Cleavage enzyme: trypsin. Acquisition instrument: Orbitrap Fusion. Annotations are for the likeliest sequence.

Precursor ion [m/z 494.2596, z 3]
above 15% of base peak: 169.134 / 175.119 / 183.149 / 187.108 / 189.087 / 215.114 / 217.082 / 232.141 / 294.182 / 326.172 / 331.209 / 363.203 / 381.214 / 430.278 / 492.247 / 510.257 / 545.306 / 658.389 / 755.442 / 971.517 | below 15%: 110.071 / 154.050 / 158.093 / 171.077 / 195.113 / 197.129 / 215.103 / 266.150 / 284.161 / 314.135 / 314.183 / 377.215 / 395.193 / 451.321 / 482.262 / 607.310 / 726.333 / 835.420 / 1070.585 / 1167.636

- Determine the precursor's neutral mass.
  Multiplying (m/z − 1.00728) by 3 gives a neutral mass of 1479.757 Da.

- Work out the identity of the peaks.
  y5	545.31
y4	430.28
b5	510.26
y7	755.44
y3	331.21
a2	189.09
PPV internal	294.18
PLD internal	326.17
PV-28 internal	169.13
y6	658.39
y9	971.52
y1	175.12
y2	232.14
PPVS internal	381.21
b2	217.08
b5-18	492.25
VS internal	187.11
y2-17	215.11
a5	482.26
PVS internal	284.16
y11	1167.64
PV internal	197.13
y1-17	158.09
DV internal	215.10
PVS-18 internal	266.15
y3-17	314.18
b7	726.33
y10	1070.59
PP internal	195.11
b3	314.14
PPVSEP internal	607.31

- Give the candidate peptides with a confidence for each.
  SEPPVSEPLDVVGR
Est. probability: 99%
Close rivals: none close

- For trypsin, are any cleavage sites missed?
  Missed sites: 0.